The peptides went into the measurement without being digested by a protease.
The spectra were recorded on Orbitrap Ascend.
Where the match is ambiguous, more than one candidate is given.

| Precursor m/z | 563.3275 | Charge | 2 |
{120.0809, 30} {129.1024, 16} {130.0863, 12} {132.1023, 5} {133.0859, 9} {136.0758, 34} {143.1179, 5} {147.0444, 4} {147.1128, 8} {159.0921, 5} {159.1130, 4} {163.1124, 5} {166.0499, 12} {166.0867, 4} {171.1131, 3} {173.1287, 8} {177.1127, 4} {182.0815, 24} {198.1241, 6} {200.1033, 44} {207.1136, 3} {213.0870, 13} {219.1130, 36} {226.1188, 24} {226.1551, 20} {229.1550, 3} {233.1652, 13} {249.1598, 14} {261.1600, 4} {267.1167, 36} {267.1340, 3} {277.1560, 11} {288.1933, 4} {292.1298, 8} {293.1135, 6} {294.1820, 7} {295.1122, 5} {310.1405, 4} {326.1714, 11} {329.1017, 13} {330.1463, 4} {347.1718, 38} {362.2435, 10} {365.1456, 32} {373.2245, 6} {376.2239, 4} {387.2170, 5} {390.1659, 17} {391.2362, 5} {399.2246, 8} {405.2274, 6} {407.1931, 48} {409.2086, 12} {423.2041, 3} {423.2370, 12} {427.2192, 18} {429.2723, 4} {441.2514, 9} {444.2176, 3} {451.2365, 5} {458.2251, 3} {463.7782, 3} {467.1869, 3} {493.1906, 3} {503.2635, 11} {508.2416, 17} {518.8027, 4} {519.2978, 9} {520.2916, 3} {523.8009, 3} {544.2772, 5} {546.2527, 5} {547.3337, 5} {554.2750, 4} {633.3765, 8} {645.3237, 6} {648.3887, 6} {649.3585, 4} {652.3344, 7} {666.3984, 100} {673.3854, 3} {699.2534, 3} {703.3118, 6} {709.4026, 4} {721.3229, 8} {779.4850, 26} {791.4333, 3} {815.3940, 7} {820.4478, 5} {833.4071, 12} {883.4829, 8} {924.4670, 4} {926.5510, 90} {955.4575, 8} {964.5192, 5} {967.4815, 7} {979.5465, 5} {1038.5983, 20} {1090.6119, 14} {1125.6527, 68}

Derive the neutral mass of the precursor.
1124.640 Da, obtained as 2 × (m/z − 1.00728).

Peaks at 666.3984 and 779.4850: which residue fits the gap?
Measured gap 113.0866 versus residue mass 113.0841: a match to leucine or isoleucine (L/I).

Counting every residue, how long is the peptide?
Residue count: 9.

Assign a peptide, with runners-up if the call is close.
* AQFIPKFFK (99%)

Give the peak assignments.
120.0809: Imm-F
129.1024: y1-H2O
130.0863: y1-NH3
147.1128: y1
200.1033: b2
277.1560: y2-NH3
294.1820: y2
330.1463: b3-NH3
347.1718: b3
373.2245: PKF internal
423.2370: y3-H2O
441.2514: y3
463.7782: y7++
519.2978: y8-NH3++
520.2916: PKFF internal
666.3984: y5
779.4850: y6
926.5510: y7
979.5465: b8
1125.6527: prec
Another precursor seems to contribute: YMPDLTPQY (2+), giving y1 182.0815, b2 295.1122, y2 310.1405, y3 407.1931, y4 508.2416, b6 721.3229, y7 833.4071